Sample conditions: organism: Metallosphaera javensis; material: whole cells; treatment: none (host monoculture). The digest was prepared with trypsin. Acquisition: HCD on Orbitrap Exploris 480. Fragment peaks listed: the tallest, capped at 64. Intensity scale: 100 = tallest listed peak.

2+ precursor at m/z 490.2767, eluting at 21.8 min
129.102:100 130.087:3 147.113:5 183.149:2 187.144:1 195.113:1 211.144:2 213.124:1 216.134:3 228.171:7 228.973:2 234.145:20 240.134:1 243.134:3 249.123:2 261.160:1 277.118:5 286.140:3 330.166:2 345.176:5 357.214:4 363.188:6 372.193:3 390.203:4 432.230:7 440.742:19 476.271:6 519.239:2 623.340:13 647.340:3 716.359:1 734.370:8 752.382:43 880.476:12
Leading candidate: VKEFLESK, probability 99%
Modifications: none
Theoretical neutral mass: 978.5386 Da
Ions assigned: 129.10: y1-H2O, 130.09: y1-NH3, 147.11: y1, 211.14: b2-NH3, 216.13: y2-H2O, 228.17: b2, 234.15: y2, 243.13: LE internal, 249.12: EF-CO internal, 261.16: FL internal, 277.12: EF internal, 330.17: LES internal, 345.18: y3-H2O, 357.21: b3, 363.19: y3, 372.19: EFL-H2O internal, 390.20: EFL internal, 432.23: y7-NH3++, 440.74: y7++, 476.27: y4, 623.34: y5, 734.37: y6-H2O, 752.38: y6, 880.48: y7